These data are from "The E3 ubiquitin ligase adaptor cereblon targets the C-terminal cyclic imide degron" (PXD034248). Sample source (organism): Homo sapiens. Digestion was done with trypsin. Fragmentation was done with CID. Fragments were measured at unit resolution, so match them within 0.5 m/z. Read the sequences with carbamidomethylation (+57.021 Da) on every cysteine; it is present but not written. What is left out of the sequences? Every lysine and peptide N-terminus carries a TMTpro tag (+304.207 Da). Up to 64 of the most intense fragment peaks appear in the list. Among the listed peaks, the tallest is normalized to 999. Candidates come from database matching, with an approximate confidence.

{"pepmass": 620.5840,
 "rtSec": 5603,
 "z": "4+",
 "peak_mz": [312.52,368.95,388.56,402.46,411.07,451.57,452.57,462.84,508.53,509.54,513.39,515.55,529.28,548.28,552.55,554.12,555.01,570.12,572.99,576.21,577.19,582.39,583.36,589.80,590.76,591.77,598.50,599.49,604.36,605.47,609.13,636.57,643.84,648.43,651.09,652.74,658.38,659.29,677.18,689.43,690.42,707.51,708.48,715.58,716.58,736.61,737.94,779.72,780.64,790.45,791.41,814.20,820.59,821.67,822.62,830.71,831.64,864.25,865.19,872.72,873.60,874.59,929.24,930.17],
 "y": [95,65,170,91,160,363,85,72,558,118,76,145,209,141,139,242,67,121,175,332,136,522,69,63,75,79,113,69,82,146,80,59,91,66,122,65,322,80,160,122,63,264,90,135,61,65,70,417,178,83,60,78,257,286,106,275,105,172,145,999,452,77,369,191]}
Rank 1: SVSELPIM(ox)HQDWLN(deam)GK, 65%
Peak identities: 451.57 y1, 508.53 y2, 312.52 y3++, 736.61 y4, 368.95 y4++, 830.71 y11++, 707.51 b4, 820.59 b5, 779.72 b11++, 872.72 b12++, 929.24 b13++, 605.47 y3-H2O, 689.43 b4-H2O, 452.57 y1 isotope, 509.54 y2 isotope, 690.42 b4-H2O isotope, 708.48 b4 isotope